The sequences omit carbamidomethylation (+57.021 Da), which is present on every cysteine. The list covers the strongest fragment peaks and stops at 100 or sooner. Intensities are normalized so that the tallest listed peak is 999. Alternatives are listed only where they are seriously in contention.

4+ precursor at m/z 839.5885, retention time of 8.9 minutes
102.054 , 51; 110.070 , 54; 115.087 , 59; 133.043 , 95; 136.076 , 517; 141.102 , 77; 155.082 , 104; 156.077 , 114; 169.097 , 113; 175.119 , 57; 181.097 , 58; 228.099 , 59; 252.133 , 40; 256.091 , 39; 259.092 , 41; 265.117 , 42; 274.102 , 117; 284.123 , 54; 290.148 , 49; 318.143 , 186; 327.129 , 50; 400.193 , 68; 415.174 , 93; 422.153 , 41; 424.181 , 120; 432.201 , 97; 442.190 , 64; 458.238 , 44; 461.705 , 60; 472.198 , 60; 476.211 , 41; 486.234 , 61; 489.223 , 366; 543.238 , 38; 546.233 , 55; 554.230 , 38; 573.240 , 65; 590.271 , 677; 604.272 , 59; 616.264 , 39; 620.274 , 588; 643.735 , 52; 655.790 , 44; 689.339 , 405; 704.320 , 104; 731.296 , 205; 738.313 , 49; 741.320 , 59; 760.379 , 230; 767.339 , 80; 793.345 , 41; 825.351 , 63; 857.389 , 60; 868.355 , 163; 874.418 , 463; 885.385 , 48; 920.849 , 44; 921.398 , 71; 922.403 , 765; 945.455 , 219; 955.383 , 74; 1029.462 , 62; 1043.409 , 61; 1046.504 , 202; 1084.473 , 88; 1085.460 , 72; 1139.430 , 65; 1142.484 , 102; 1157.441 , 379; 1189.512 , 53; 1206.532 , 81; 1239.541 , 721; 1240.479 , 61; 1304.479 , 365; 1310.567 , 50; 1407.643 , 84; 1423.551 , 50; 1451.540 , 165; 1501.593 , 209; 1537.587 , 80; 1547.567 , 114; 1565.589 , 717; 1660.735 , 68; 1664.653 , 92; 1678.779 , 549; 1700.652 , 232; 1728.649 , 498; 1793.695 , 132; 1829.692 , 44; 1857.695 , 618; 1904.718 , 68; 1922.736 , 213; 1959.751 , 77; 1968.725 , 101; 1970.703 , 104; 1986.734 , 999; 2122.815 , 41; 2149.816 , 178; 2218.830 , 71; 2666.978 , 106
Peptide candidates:
  RQDSEDHSSDM(ox)FNYEEYCTANAVTGPCR	99%
Chemical formula: C135H199N41O54S3
Precursor mass error: +0.0 ppm
Matched intensity: 63%
Backbone bonds with an ion: 22 of 27
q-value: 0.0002
Observed mass: 3354.325 Da
Order not shown by the fragments: R1-D3, S4-E5, S9-D10, P26-C27
Peak annotations: 1986.734 b16, 1565.589 b13, 590.271 y5, 1857.695 b15, 136.076 immonium Y, 1728.649 b14, 874.418 y8, 689.339 y6, 1157.441 b10, 489.223 y4, 1304.479 b11, 1700.652 a14, 760.379 y7, 945.455 y9, 1922.736 b16-CH4SO, 1501.593 b13-CH4SO, 731.296 b6, 1046.504 y10, 2149.816 b17, 1451.540 b12, 868.355 b7, 1793.695 b15-CH4SO, 1547.567 b13-H2O, 2666.978 b22, 155.082 internal-GP, 1968.725 b16-H2O, 432.201 y3, 133.043 immonium C(cam), 415.174 y3-NH3, 1664.653 b14-CH4SO, 1206.532 y11, 1537.587 a13, 955.383 b8, 400.193 b3, 1139.430 b10-H2O, 573.240 y5-NH3, 1240.479 b11-CH4SO, 472.198 y4-NH3, 857.389 y8-NH3, 175.119 y1, 110.070 immonium H, 1189.512 y11-NH3, 643.735 b11-H2O^2, 102.054 immonium E, 1423.551 a12, 1829.692 a15, 259.092 internal-EE, 422.153 internal-YEE, 616.264 b5

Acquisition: The digest was prepared with trypsin. Acquired on Orbitrap Fusion Lumos.